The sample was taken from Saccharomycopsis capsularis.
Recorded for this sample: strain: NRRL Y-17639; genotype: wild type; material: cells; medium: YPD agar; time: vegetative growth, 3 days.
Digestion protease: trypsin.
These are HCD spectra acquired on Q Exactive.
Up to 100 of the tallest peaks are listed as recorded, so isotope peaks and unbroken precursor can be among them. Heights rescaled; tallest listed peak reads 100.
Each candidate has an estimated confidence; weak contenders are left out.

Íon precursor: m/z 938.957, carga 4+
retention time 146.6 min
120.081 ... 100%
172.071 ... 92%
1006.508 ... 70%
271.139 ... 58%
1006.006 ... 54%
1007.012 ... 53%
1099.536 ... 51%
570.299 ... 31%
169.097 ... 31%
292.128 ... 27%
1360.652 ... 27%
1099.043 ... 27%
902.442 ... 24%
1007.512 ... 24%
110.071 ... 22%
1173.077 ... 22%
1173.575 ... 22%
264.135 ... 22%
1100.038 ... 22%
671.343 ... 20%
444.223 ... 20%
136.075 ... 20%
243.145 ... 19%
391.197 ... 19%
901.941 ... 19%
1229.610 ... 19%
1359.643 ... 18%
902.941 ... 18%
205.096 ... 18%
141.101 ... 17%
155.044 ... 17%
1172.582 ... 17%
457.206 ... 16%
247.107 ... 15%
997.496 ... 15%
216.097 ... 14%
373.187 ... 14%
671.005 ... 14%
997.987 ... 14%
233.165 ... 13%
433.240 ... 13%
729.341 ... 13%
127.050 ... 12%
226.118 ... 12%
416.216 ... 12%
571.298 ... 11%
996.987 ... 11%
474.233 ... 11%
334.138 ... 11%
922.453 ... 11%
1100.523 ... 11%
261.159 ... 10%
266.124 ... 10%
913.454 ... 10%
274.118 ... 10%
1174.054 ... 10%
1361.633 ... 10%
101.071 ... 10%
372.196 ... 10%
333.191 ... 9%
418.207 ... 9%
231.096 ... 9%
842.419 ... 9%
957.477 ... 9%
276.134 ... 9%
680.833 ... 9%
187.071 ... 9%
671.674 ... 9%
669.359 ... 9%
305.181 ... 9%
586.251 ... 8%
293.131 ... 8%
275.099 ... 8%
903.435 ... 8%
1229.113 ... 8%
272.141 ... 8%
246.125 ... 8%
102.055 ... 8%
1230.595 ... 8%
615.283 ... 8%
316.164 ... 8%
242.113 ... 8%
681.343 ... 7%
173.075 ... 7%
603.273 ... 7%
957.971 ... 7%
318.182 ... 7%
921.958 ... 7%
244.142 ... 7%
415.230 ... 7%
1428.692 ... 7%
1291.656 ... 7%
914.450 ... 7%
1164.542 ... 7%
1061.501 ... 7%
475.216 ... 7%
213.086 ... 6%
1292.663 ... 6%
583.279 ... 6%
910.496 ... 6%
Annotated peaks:
y3	305.181
y4	433.240
y5	570.299
y6	669.359
y8	910.496
y11	1291.656
y16²⁺	921.958
y17²⁺	957.477
y18²⁺	1006.006
y18³⁺	671.005
y20²⁺	1099.043
y21²⁺	1172.582
y22²⁺	1229.113
b2	172.071
b3	271.139
b4	418.207
y4-H2O	415.230
y4-NH3	416.216
y16-NH3²⁺	913.454
y18-H2O²⁺	996.987
b2-NH3	155.044
b6-H2O	615.283
a3	243.145
internal PA-CO	141.101
internal PA	169.097
internal GE	187.071
internal FG	205.096
internal TN	216.097
internal LF-CO	233.165
internal LF	261.159
internal YQ-CO	264.135
internal QH	266.124
internal FQ	276.134
internal YQ	292.128
internal LFG	318.182
internal FGE	334.138
internal PATNAQ	583.279
Imm-Q	101.071
Imm-E	102.055
Imm-H	110.071
Imm-F	120.081
Imm-Y	136.075
b2 M+1	173.075
b3 M+1	272.141
internal YQ M+1	293.131
y5 M+1	571.298
y18³⁺ M+1	671.343
y18³⁺ M+2	671.674
y16²⁺ M+1	922.453
y17²⁺ M+1	957.971
y18-H2O²⁺ M+1	997.496
y18²⁺ M+1	1006.508
y18²⁺ M+2	1007.012
y18²⁺ M+3	1007.512
y20²⁺ M+1	1099.536
y20²⁺ M+2	1100.038
y21²⁺ M+1	1173.077
y21²⁺ M+2	1173.575
y22²⁺ M+1	1229.610
y11 M+1	1292.663
Match: GNVFTNYQTGTILFGEPATNAQHSFFQLVHQGTK
Assignment confidence: fairly confident, 90%
PTMs: none
Chemical formula: C170H250N46O51
Theoretical neutral mass: 3751.8383 Da
Matched intensity: 73%
Bonds covered: 15 of 33
Observed mass: 3751.799 Da